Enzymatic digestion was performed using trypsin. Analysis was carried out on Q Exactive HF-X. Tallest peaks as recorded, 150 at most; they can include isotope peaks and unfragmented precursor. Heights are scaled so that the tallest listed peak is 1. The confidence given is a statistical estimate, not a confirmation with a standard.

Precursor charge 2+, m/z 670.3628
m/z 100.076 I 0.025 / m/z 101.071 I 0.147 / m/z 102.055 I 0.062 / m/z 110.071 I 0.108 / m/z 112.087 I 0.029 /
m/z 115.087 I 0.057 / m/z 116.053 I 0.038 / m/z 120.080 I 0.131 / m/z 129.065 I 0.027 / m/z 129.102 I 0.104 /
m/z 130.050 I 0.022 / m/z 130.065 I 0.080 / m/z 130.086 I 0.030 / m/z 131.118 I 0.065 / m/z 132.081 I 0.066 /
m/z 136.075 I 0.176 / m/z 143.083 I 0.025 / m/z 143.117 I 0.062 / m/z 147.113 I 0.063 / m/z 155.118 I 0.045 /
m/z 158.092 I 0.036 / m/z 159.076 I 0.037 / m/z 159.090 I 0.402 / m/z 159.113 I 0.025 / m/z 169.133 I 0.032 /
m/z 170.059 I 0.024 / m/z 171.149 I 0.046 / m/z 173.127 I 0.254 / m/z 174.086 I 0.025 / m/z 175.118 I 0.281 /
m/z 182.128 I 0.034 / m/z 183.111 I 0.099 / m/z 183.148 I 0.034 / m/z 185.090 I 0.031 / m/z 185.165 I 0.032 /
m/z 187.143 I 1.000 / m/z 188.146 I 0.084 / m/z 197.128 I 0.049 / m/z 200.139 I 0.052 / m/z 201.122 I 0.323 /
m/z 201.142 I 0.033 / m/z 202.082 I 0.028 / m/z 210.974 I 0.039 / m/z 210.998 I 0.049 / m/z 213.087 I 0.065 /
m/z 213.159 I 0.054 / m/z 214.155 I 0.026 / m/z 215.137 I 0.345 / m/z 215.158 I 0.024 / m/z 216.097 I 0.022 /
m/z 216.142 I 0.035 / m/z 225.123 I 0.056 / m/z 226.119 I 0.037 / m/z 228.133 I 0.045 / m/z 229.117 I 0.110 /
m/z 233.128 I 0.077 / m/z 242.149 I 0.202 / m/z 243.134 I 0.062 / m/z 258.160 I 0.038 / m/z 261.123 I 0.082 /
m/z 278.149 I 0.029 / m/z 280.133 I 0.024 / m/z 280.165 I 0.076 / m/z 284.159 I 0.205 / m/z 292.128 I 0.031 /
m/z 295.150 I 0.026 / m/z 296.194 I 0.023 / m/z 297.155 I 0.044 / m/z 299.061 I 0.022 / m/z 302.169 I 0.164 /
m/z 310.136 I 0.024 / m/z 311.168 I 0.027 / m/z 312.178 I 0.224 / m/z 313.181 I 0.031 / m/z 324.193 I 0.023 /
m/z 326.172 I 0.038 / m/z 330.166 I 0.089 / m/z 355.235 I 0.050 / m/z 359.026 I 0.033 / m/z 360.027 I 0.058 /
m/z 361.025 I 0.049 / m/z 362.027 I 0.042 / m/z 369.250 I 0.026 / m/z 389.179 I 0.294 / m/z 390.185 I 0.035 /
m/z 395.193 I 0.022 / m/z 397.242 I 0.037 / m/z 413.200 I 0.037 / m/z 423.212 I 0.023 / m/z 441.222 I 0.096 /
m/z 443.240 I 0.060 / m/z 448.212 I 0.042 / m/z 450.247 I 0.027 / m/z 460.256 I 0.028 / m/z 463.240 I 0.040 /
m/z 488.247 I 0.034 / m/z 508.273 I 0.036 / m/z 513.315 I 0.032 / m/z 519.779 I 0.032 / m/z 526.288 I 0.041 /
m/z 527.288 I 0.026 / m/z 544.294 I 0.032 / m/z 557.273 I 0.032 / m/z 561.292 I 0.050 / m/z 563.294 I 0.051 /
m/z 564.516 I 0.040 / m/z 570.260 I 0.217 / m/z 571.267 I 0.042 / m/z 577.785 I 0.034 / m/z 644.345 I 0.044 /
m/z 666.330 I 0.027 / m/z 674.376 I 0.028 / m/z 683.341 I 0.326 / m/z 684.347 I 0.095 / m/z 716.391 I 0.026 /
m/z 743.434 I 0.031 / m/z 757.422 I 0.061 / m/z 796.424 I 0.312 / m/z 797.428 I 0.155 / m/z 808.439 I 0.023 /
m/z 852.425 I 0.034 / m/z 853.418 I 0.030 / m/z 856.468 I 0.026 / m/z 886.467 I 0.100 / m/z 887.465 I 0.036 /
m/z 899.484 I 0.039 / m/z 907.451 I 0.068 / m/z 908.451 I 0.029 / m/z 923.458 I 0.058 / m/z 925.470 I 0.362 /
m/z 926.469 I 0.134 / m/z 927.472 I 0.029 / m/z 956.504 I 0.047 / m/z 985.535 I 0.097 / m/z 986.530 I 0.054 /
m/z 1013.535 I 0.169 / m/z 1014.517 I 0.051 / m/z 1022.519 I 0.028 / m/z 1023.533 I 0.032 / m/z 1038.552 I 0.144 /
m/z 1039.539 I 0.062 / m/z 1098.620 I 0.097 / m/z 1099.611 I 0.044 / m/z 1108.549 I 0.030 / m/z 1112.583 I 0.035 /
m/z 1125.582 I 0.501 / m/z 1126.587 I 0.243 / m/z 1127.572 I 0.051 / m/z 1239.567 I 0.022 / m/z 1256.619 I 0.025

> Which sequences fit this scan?
TLSLELLEEHR - firm, 99%

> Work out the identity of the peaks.
187.143 a2, 1125.582 y9, 925.470 y7, 215.137 b2, 683.341 y5, 201.122 int(LS), 796.424 y6, 175.118 y1, 173.127 int(LS-CO), 1126.587 y9+i, 312.178 y2, 570.260 y4, 284.159 b3-H2O, 302.169 b3, 797.428 y6+i, 1038.552 y8, 926.469 y7+i, 110.071 Imm-H, 183.111 int(LS-H2O), 441.222 y3, 684.347 y5+i, 330.166 int(SLE), 188.146 a2+i, 907.451 y7-H2O, 243.134 int(LE), 102.055 Imm-E, 225.123 int(LE-H2O), 563.294 y9^2, 197.128 b2-H2O, 571.267 y4+i, 526.288 b5-H2O, 463.240 y7^2, 397.242 b4-H2O, 158.092 y1-NH3, 216.142 b2+i, 519.779 y8^2, 544.294 b5, 313.181 y2+i, 1108.549 y9-NH3, 112.087 Imm-R-NH3, 908.451 y7-H2O+i, 927.472 y7+2i, 527.288 b5-H2O+i, 295.150 y2-NH3, 423.212 y3-H2O

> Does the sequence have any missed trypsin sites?
The peptide contains none.